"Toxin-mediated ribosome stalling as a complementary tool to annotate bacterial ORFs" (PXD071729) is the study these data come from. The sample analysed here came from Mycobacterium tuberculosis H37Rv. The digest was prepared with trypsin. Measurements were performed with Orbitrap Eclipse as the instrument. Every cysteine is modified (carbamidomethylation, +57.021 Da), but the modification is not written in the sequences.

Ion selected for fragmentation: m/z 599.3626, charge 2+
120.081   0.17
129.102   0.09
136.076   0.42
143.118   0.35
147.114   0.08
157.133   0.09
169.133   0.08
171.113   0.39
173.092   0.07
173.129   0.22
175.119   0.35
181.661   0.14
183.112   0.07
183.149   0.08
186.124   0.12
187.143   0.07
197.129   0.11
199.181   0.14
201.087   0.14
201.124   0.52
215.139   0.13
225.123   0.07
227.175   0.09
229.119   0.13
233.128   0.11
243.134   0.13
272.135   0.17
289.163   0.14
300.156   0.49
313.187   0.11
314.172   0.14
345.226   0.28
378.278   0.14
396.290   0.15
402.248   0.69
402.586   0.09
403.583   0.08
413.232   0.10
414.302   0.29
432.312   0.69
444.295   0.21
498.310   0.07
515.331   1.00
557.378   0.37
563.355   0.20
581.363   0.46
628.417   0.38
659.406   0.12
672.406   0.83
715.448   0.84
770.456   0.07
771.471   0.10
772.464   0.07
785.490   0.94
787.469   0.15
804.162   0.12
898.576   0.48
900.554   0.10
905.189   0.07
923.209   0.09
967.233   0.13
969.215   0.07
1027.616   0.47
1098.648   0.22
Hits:
#1 VAELLDIVGLR (high)
Mods: none; Molecular formula: C54H96N14O16; Matched intensity: 36%; Bond coverage: 9 of 10; From protein: Oligopeptide transport ATP-binding protein OppD (oppD, P9WQJ5); Location: 479-489; Species: Mycobacterium tuberculosis; Observed mass: 1196.711 Da
Annotated peaks: a2 = 143.12 | b2 = 171.11 | y1 = 175.12 | b3 = 300.16 | internal AEL = 314.17 | y3 = 345.23 | y4 = 444.30 | y5 = 557.38 | y6 = 672.41 | y7 = 785.49 | y8 = 898.58 | y9 = 1027.62 | y10 = 1098.65